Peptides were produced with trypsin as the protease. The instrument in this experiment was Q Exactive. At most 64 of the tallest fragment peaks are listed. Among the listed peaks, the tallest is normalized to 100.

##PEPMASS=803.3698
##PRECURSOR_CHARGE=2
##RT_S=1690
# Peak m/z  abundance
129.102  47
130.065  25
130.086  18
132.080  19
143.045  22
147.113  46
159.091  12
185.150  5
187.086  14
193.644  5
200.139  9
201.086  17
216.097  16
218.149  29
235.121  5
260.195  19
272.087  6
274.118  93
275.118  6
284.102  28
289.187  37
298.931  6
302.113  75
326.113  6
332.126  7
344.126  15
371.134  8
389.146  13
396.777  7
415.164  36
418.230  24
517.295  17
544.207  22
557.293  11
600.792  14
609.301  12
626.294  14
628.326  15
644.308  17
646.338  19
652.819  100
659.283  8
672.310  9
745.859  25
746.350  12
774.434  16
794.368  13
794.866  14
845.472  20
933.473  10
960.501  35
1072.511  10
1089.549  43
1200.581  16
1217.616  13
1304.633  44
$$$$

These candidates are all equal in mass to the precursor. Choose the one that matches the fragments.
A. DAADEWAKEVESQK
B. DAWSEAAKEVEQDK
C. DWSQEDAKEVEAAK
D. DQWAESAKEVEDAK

Select C (DWSQEDAKEVEAAK).

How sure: fairly high, 90%
Identified fragments:
mz,ion
652.819,y12^2
274.118,a2
302.113,b2
129.102,y1-18
147.113,y1
1304.633,y12
1089.549,y10
289.187,y3
960.501,y9
218.149,y2
284.102,b2-18
745.859,y13^2
418.230,y4
845.472,y8
646.338,y6
130.086,y1-17
201.086,int. EA
644.308,y12-17^2
517.295,y5
1200.581,y11-17
216.097,int. SQ
774.434,y7
628.326,y6-18
794.866,p-17^2
600.792,y11-17^2
389.146,b3
794.368,p-18^2
159.091,imm W
609.301,y11^2
1072.511,y10-17
200.139,y2-18
371.134,b3-18
659.283,b11^2